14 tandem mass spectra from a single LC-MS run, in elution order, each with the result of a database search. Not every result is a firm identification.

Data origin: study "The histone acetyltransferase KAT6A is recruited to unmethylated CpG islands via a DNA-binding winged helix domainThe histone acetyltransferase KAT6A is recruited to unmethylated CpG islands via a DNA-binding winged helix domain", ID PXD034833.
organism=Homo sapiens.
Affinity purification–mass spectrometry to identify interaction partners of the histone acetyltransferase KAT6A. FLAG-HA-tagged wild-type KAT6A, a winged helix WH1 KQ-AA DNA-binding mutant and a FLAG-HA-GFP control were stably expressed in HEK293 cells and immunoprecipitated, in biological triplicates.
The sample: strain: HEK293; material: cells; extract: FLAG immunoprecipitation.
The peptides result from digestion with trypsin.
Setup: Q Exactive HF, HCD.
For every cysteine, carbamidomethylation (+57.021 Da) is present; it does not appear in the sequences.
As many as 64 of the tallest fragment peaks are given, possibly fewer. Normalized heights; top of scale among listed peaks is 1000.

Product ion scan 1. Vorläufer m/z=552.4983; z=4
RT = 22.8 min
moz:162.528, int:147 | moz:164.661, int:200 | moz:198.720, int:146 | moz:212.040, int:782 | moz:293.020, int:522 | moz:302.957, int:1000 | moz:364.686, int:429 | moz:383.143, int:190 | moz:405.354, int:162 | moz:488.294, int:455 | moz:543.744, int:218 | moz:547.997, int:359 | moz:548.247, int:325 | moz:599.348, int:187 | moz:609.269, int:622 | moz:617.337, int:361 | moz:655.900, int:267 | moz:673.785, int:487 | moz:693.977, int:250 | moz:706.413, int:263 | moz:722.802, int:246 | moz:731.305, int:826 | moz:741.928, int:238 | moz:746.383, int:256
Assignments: y4 488.294, y5 +E 617.337, y6 +E 746.383, b10++ 609.269, b11++ +E 673.785, b12++ +D 731.305, y6-H2O++ 364.686, parent-H2O++++ 547.997, parent-NH3++++ 548.247
Peptide: ERMERETNGNEDEEGRQK
Estimated confidence: good, 90%
Elemental formula: C84H139N31O37S
Mass error: -1.3 ppm
Share of listed intensity explained: 46%
Source protein: Probable ATP-dependent RNA helicase DDX23 (DDX23, Q9BUQ8)
Residues the ladder does not order: E1-N10, G15-K18

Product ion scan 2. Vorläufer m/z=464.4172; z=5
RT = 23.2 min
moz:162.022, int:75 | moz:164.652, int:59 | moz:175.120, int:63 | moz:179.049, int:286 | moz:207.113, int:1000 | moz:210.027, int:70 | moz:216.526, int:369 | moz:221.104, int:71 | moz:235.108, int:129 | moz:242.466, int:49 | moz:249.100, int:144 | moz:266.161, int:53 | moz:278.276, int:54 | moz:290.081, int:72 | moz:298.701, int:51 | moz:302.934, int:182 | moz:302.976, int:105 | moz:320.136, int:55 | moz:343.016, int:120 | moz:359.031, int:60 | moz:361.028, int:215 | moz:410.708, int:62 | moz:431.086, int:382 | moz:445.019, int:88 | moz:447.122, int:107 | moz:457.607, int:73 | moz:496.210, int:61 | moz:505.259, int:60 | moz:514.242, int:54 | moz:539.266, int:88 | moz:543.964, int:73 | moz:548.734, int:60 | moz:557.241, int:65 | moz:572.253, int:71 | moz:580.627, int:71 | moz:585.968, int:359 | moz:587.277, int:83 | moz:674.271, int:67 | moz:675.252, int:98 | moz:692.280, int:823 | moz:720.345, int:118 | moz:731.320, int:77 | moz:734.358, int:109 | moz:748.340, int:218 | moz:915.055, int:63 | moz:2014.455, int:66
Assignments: y3++ +EHK 207.113, y5 +SS 587.277, y6 +F 734.358, y9++ +SQK 539.266, b11++ 557.241, y2-H2O 266.161, b2-NH3 249.100, b3-NH3 320.136, b11-NH3++ 548.734
Peptide: QHAFSSHSSGSQSQKFSSEHK
Estimated confidence: good, 90%
Elemental formula: C97H144N32O35
Mass error: +1.0 ppm
Share of listed intensity explained: 25%
Source protein: OTU domain-containing protein 4 (OTUD4, Q01804)
Residues the ladder does not order: Q1-S11, S13-K15, E19-K21

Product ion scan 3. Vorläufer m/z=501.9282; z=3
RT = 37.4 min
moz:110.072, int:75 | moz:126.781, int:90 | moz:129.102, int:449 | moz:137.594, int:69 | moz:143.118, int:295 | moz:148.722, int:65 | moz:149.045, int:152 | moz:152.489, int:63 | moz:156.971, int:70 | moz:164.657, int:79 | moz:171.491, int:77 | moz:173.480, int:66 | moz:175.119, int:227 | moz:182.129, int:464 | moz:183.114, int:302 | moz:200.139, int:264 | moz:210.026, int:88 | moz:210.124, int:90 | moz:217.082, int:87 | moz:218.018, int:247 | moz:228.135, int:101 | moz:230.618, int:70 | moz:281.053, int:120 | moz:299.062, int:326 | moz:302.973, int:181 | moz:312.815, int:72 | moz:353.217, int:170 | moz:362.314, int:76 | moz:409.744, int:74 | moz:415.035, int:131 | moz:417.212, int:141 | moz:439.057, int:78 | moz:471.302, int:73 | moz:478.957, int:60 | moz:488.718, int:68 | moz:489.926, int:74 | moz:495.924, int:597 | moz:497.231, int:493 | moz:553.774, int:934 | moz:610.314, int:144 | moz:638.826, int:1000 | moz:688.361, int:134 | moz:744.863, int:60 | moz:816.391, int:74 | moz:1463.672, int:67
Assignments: y1 +R 175.119, y7++ 417.212, y8++ +C 497.231, y9++ +I 553.774, y10++ +I 610.314, y11++ +G 638.826, y12++ +V 688.361, b2 +QV 228.135, y7-NH3 816.391, y8-NH3++ 488.718, b2-H2O 210.124, a2 200.139, parent-H2O+++ 495.924, int. ES 217.082
Peptide: QVGIICGQESTRR
Estimated confidence: firm, 99%
Elemental formula: C60H106N22O21S
Mass error: +0.3 ppm
Share of listed intensity explained: 50%
Source protein: TGF-beta-activated kinase 1 and MAP3K7-binding protein 1 (TAB1, Q15750)
Residues the ladder does not order: G7-R12

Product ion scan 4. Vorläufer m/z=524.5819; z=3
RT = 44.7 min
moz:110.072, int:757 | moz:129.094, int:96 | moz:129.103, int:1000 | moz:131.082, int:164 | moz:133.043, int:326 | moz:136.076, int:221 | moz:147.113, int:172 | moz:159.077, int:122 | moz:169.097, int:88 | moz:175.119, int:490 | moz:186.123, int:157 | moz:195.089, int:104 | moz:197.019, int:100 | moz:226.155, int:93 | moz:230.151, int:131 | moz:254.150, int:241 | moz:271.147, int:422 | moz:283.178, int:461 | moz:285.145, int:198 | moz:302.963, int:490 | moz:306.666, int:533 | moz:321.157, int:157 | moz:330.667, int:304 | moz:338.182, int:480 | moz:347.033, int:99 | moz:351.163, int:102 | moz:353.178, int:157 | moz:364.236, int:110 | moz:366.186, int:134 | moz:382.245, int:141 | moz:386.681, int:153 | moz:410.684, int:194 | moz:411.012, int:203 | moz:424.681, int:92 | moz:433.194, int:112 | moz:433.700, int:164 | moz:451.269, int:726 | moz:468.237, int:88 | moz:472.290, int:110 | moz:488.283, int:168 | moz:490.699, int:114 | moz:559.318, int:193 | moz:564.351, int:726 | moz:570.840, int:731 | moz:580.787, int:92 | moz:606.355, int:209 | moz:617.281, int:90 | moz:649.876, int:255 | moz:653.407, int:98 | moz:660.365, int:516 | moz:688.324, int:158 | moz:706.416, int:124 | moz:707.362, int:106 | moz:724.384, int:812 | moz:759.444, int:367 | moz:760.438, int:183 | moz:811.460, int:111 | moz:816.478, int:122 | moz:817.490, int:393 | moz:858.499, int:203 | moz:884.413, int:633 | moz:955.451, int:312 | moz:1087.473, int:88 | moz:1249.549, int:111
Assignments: y1 +R 175.119, y2 +Y 338.182, y3 +L 451.269, y4 +L 564.351, y5 +C 724.384, y6 +C 884.413, y7 +A 955.451, y9 +YM 1249.549, b2 +HG 195.089, b5 +KYM 617.281, b6 +A 688.324, b7++ +C 424.681, y2-NH3 321.157, y5-NH3 707.362, b4-H2O 468.237, imm(H) 110.072, imm(C(cam)) 133.043, imm(Y) 136.076
Peptide: HGKYMACCLLYR
Estimated confidence: firm, 99%
Elemental formula: C68H106N20O17S3
Mass error: +2.0 ppm
Share of listed intensity explained: 38%
Residues the ladder does not order: H1-G2, Y4-M5

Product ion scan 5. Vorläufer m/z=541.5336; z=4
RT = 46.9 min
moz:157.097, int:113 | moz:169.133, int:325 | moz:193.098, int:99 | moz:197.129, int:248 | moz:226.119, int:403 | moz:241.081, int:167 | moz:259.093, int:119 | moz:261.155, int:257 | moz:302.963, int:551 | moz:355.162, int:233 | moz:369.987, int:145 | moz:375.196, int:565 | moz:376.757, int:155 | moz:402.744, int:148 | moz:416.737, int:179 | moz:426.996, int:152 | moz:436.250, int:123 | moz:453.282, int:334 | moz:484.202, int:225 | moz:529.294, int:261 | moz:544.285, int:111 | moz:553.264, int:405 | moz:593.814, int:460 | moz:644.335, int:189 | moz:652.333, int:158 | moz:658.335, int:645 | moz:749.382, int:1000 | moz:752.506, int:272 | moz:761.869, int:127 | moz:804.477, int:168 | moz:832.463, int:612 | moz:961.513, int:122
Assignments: y2 +NK 261.155, y4 +YE 553.264, y5 +V 652.333, y6 +P 749.382, y6++ 375.196, b7 832.463, b7++ 416.737, b9++ +PQ 529.294, b10++ +E 593.814, b11++ +E 658.335, a7 804.477, int. VP-CO 169.133, int. VP 197.129, int. PQ 226.119, int. EE-H2O 241.081, int. EE 259.093, int. PQE 355.162, int. PQEE 484.202
Peptide: RVKEGYVPQEEVPVYENK
Estimated confidence: good, 90%
Elemental formula: C97H151N25O31
Mass error: +2.1 ppm
Share of listed intensity explained: 71%
Source protein: Partner of Y14 and mago (PYM1, Q9BRP8)
Residues the ladder does not order: R1-V7, P8-Q9, Y15-E16, N17-K18

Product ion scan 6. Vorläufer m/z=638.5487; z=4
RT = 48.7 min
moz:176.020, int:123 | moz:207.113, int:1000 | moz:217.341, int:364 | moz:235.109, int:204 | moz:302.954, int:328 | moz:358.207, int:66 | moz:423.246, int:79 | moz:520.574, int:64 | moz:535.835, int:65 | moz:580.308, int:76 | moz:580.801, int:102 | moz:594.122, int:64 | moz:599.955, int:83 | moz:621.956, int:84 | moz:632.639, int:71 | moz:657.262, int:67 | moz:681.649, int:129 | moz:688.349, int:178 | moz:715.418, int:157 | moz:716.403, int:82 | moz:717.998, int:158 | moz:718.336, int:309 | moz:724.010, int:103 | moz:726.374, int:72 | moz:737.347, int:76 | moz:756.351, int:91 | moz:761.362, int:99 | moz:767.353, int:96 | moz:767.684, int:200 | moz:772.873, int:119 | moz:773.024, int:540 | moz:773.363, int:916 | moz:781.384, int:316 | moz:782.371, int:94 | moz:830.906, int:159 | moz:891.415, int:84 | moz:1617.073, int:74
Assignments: y6++ 423.246, y9++ +NAE 580.308, y11++ +SE 688.349, y13++ +AD 781.384, y14++ +V 830.906, y15+++ +H 599.955, y18+++ +QDE 724.010, y19+++ +F 773.024, b2 +SF 235.109, y12-NH3++ 737.347, y13-NH3++ 772.873, a2 207.113, y19+++ isotope 773.363
Peptide: SFFQDEHVADSENAENRPFRR
Estimated confidence: good, 90%
Elemental formula: C109H159N35O37
Mass error: +0.8 ppm
Share of listed intensity explained: 56%
Source protein: Protein PRRC2B (PRRC2B, Q5JSZ5)
Residues the ladder does not order: S1-F2, Q4-E6, A9-D10, S11-E12, N13-E15, N16-R21

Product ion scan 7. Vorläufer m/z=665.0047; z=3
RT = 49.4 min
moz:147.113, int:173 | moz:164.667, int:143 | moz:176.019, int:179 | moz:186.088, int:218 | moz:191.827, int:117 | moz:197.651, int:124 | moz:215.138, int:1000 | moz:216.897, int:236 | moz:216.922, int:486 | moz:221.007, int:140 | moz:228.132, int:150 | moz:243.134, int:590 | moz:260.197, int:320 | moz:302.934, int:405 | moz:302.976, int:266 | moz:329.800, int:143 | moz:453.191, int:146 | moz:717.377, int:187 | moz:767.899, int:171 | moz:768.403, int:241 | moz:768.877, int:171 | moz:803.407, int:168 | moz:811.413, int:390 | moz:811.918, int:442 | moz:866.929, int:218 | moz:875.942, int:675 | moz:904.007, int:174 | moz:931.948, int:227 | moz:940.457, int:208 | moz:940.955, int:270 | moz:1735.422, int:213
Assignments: y1 +K 147.113, y2 +L 260.197, y11++ 717.377, y12++ +T 767.899, y13++ +S 811.413, y14++ +E 875.942, y15++ +E 940.457, b2 +LE 243.134, y14-H2O++ 866.929, y15-NH3++ 931.948, a2 215.138, y12++ isotope 768.403, y13++ isotope 811.918, y15++ isotope 940.955
Peptide: LEESTNYNQQLRQELK
Estimated confidence: good, 90%
Elemental formula: C84H137N25O31
Mass error: +0.5 ppm
Share of listed intensity explained: 60%
Source protein: Girdin (CCDC88A, Q3V6T2)
Residues the ladder does not order: N6-E14

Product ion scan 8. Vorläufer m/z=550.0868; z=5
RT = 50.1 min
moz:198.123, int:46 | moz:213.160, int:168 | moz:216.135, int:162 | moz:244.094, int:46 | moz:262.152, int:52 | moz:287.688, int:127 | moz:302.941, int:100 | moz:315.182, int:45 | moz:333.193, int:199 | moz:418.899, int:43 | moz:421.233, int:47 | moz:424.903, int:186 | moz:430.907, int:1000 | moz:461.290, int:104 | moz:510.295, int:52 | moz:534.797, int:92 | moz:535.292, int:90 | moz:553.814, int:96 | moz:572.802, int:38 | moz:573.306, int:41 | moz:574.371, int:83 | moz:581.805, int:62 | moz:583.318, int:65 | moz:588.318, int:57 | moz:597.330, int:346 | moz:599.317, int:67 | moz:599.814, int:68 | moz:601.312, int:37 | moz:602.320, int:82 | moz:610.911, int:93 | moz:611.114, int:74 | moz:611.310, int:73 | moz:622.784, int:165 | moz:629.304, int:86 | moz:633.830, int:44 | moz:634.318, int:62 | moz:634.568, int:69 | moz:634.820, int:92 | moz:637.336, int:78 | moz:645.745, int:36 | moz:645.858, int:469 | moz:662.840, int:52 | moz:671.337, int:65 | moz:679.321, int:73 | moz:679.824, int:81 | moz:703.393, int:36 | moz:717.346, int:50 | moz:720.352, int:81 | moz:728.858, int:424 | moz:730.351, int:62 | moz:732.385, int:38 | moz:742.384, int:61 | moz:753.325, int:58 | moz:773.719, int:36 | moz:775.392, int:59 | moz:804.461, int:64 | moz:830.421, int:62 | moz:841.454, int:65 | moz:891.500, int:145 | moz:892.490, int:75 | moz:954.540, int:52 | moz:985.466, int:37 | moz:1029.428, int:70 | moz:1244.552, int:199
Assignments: y2 +WK 333.193, y3 +K 461.290, y4 +I 574.371, y4++ 287.688, y6 +TE 804.461, y7 +S 891.500, y8++ +K 510.295, y9++ +S 553.814, y10++ +S 597.330, y11++ +P 645.858, y11+++ 430.907, y14++ +SGD 775.392, y20+++ 773.719, b2 +VL 213.160, b7 841.454, b7++ 421.233, b8 +L 954.540, b9++ +N 534.797, b10++ +E 599.317, b12++ +SG 671.337, b13++ +D 728.858, y2-H2O 315.182, y10-H2O++ 588.318, y11-NH3++ 637.336, b11-H2O++ 633.830, b11-NH3++ 634.318, b13-NH3++ 720.352, int. SK-H2O 198.123, int. SK 216.135, int. NE 244.094, b10++ isotope 599.814, b11-NH3++ isotope 634.820
Peptide: VLSKEFHLNESGDPSSKSTEIKWK
Estimated confidence: firm, 99%
Elemental formula: C122H192N32O40
Mass error: +0.1 ppm
Share of listed intensity explained: 66%
Source protein: Protein SET (SET, Q01105)
Residues the ladder does not order: V1-L2, S3-K4, E5-H7, S11-G12, T19-E20, W23-K24

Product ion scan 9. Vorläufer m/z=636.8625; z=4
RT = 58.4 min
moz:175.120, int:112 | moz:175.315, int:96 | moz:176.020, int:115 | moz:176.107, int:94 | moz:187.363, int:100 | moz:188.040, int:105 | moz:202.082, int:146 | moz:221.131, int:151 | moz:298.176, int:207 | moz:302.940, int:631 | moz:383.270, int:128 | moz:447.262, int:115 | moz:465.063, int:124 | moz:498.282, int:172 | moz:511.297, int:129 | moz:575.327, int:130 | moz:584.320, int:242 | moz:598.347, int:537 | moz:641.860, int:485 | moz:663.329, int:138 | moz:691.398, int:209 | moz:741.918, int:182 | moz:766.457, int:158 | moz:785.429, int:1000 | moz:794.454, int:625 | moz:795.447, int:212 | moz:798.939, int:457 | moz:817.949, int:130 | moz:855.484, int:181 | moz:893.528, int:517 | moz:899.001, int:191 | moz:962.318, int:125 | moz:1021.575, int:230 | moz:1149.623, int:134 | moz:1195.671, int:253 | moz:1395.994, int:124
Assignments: y1 +R 175.120, y7 785.429, y11 1195.671, y11++ 598.347, y12++ +S 641.860, b6 584.320, b8 +PL 794.454, b9 +V 893.528, b9++ 447.262, b10 +Q 1021.575, b10++ 511.297, b11 +Q 1149.623, b11++ 575.327, y15-NH3++ 817.949, a8 766.457, int. NS 202.082, int. LSP 298.176
Peptide: TASRPAPLVQQLSPSLLPNSKSPR
Estimated confidence: good, 90%
Elemental formula: C111H190N34O34
Mass error: +1.0 ppm
Share of listed intensity explained: 59%
Source protein: ATPase MORC2 (MORC2, Q9Y6X9)
Residues the ladder does not order: T1-A6, P7-L8, P14-L17, P18-P23

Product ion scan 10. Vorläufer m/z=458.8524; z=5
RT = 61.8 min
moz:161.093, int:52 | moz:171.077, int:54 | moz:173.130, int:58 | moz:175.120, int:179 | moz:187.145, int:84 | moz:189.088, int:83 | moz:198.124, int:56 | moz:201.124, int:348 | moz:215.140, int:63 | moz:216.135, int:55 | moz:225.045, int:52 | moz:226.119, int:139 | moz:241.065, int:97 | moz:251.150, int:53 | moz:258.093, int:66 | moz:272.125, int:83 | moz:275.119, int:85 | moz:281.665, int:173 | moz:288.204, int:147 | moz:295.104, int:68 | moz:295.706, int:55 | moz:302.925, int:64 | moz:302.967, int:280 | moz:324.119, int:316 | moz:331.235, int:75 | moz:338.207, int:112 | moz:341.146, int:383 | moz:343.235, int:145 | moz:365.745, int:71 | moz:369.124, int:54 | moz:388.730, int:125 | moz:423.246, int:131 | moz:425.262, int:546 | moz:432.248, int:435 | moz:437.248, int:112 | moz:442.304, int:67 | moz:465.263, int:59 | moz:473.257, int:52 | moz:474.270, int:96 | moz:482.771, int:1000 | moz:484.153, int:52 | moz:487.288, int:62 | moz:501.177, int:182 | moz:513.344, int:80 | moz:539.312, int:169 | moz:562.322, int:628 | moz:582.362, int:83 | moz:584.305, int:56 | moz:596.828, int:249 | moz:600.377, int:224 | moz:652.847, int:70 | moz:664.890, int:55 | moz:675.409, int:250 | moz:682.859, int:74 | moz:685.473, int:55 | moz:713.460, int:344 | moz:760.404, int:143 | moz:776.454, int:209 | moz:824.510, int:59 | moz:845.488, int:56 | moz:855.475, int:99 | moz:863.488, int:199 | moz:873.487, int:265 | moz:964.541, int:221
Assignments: y1 +R 175.120, y2 +L 288.204, y3 +H 425.262, y4 +H 562.322, y4++ 281.665, y5 +L 675.409, y5++ 338.207, y6 +T 776.454, y6++ 388.730, y7 +S 863.488, y7++ 432.248, y8 +T 964.541, y8++ 482.771, y9++ +I 539.312, y10++ +D 596.828, y12+++ +PQ 473.257, b2 +LS 201.124, b4 +KL 442.304, b6 +TG 600.377, b7 +I 713.460, b8 +C 873.487, b8++ 437.248, y7-H2O++ 423.246, b6-H2O 582.362, b8-H2O 855.475, a2 173.130, a8 845.488, int. TS-CO 161.093, int. TS-H2O 171.077, int. LT-CO 187.145, int. TS 189.088, int. PQ-CO 198.124, int. LT 215.140, int. SK 216.135, int. PQ 226.119, int. LH 251.150, int. CP 258.093, int. PQD 341.146, int. KLT 343.235, int. CPQD 501.177
Peptide: LSKLTGICPQDITSTLHHLR
Estimated confidence: firm, 99%
Elemental formula: C99H168N30O30S
Mass error: -0.3 ppm
Share of listed intensity explained: 79%
Source protein: Histone acetyltransferase KAT6A (KAT6A, Q92794)
Residues the ladder does not order: L1-S2, K3-L4, T5-G6, P9-Q10

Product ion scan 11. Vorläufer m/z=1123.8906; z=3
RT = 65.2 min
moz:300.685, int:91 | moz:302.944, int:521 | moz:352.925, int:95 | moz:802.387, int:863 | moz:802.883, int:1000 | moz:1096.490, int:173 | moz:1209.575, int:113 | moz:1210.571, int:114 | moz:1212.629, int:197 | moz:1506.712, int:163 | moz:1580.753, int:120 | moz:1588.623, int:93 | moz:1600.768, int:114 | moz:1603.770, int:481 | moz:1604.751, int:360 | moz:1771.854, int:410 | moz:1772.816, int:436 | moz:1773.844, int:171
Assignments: y10 1096.490, y11 +L 1209.575, y14 +PEA 1506.712, y15 +P 1603.770, y15++ 802.387, y17 +PA 1771.854, b13 1212.629, y15++ isotope 802.883, y11 isotope 1210.571
Peptide: QLVKAEAEAGAGSPTSTPAPPEALSSEMSELSAR
Estimated confidence: tentative, 60%
Close rivals: another sequence or form (tentative, 40%)

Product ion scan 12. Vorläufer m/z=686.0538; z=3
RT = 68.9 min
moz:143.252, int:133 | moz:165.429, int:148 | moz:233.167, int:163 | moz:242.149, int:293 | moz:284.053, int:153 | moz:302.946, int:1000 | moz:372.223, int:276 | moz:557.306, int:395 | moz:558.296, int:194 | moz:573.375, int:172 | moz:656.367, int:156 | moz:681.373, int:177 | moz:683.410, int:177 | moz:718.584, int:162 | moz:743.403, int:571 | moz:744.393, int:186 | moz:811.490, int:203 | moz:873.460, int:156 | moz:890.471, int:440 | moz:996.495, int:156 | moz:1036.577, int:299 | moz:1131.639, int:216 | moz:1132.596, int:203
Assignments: y4 372.223, y6 +GQ 557.306, y7 +V 656.367, y8 +S 743.403, y9 +F 890.471, y11 +EL 1132.596, b2 +IQ 242.149
Peptide: IQEIQKAIELFSVGQGPAK
Estimated confidence: good, 90%
Elemental formula: C93H154N24O28
Mass error: +1.5 ppm
Share of listed intensity explained: 39%
Source protein: Glycylpeptide N-tetradecanoyltransferase 1 (NMT1, P30419)
Residues the ladder does not order: I1-Q2, E3-I8, E9-L10, G14-Q15, G16-K19

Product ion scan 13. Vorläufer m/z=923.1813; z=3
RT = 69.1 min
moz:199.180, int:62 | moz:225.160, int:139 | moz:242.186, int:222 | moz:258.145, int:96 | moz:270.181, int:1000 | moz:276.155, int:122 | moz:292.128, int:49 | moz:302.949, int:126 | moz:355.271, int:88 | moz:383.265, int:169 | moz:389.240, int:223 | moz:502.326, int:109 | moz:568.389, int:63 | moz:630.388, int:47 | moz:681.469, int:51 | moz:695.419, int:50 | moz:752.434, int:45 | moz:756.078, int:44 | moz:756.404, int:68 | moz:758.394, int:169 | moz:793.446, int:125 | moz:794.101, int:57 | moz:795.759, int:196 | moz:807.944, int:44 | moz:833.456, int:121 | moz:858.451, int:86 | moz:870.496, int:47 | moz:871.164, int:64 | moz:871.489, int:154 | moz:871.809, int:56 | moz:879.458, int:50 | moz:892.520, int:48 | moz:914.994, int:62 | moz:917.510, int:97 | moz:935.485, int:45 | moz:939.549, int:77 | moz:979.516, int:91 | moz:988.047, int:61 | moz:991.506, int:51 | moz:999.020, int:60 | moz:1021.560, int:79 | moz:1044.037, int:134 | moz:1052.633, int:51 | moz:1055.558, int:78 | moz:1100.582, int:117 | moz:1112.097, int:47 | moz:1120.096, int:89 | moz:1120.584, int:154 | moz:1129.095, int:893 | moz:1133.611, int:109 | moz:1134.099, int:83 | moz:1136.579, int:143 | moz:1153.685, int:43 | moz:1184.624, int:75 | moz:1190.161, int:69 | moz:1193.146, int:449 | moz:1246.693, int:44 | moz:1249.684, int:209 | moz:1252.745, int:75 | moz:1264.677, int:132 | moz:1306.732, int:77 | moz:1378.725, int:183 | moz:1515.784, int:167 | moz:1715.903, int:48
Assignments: y2 +EK 276.155, y3 +L 389.240, y4 +I 502.326, y5 +Q 630.388, y6 +Y 793.446, y7 +V 892.520, y8 +E 1021.560, y9 +D 1136.579, y10 +K 1264.677, y11 +N 1378.725, y12 +H 1515.784, y12++ 758.394, y14 +TV 1715.903, y14++ 858.451, y15++ +I 914.994, y16++ +E 979.516, y17++ +E 1044.037, y18++ +L 1100.582, y19++ +G 1129.095, y20++ +K 1193.146, y21++ +I 1249.684, y21+++ 833.456, b3 +GVI 270.181, b4 +I 383.265, b6 +KG 568.389, b7 +L 681.469, b9 +EE 939.549, b10 +I 1052.633, b11 +T 1153.685, b12 +V 1252.745, b13++ +H 695.419, b14++ +N 752.434, b18++ 988.047, b20++ +YQ 1133.611, b21++ +I 1190.161, b22++ +L 1246.693, y2-H2O 258.145, y19-H2O++ 1120.096, y19-NH3++ 1120.584, y20-NH3++ 1184.624, a3 242.186, a4 355.271, parent-NH3+++ 917.510, int. YQ 292.128
Peptide: GVIIKGLEEITVHNKDEVYQILEK
Estimated confidence: firm, 99%
Elemental formula: C125H207N31O39
Mass error: +1.9 ppm
Share of listed intensity explained: 81%
Source protein: Kinesin-like protein KIF11 (KIF11, P52732)
Residues the ladder does not order: G1-I3, E23-K24

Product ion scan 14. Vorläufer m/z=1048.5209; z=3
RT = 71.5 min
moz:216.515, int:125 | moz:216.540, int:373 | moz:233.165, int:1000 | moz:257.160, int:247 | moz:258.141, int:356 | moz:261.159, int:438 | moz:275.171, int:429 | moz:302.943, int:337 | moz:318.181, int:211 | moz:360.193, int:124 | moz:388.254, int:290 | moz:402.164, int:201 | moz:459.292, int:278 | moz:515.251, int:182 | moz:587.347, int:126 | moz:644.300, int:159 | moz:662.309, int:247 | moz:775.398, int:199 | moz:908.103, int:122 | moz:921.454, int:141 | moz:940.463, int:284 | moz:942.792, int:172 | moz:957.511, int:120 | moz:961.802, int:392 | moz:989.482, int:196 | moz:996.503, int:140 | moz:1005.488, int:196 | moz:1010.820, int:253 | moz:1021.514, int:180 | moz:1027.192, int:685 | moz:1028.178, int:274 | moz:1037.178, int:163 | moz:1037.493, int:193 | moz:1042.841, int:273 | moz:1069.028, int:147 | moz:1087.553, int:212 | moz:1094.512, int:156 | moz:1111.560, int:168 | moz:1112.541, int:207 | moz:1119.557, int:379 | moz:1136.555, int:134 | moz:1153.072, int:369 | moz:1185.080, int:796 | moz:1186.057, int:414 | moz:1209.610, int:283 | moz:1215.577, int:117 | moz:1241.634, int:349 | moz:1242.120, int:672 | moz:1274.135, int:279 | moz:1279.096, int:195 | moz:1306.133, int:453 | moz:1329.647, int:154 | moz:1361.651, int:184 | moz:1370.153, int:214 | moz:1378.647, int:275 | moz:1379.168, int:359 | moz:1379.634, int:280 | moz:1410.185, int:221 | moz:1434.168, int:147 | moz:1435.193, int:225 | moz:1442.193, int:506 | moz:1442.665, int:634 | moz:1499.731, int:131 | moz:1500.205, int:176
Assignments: y2 +QK 275.171, y3 +L 388.254, y4 +A 459.292, y5 +Q 587.347, y15++ 940.463, y17++ +EK 1069.028, y18++ +T 1119.557, y19++ +M 1185.080, y21++ +EI 1306.133, y22++ +Q 1370.153, y23+++ +S 942.792, y24++ +G 1442.193, y24+++ 961.802, y25+++ +F 1010.820, b2 +LF 261.159, b3 +G 318.181, b6 +SQE 662.309, b7 +I 775.398, b12 1379.634, b21++ 1279.096, b23++ +QA 1378.647, b24++ +L 1435.193, y2-H2O 257.160, y2-NH3 258.141, y18-CH4SO++ 1087.553, y19-CH4SO++ 1153.072, y21-CH4SO++ 1274.135, b6-H2O 644.300, b9-H2O 989.482, b12-H2O 1361.651, a2 233.165, parent-NH3+++ 1042.841, int. GSQE 402.164
Peptide: LFGSQEIMTEKDM[+15.9949]ELFRDIQEQALQK
Estimated confidence: firm, 98%
Elemental formula: C136H219N35O46S2
Mass error: +3.0 ppm
Share of listed intensity explained: 57%
Source protein: Histone acetyltransferase KAT6A (KAT6A, Q92794)
Residues the ladder does not order: E10-K11, M13-E21, Q25-K26